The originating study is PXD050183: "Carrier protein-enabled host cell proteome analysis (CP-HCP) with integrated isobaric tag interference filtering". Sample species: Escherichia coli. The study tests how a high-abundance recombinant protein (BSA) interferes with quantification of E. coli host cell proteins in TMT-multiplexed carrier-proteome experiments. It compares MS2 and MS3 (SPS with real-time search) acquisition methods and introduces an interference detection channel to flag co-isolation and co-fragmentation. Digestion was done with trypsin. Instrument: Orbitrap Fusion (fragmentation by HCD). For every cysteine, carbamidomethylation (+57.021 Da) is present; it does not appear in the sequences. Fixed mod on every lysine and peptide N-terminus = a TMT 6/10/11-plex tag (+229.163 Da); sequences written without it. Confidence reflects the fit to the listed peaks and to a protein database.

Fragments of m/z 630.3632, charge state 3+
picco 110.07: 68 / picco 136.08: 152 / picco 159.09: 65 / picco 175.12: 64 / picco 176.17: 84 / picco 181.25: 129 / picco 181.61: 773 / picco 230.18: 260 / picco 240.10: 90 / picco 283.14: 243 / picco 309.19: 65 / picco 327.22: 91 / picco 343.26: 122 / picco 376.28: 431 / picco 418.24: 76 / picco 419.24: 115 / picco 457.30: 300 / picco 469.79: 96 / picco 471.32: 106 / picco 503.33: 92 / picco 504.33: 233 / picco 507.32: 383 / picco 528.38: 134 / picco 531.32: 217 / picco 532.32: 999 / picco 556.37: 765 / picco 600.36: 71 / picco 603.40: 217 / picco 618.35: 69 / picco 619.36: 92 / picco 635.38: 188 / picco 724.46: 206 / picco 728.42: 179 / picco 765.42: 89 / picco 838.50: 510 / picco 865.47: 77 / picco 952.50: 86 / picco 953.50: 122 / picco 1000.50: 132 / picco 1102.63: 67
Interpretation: LNVPANVSTEQMK
Confidence: confident, 99%
PTMs: only the fixed ones; Formula: C76[13C]8H143N19[15N]2O25S; Intensity explained: 40%; Bonds covered: 10 of 12; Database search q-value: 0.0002; Organism: Escherichia coli; Observed mass: 1888.068 Da
Peak assignments: y1 (376.28), y2 (507.32), y3 (635.38), y5 (865.47), y6 (952.50), b1 (343.26), b2 (457.30), b3 (556.37), b5 (724.46), b6 (838.50), y3-NH3 (618.35), a3 (528.38)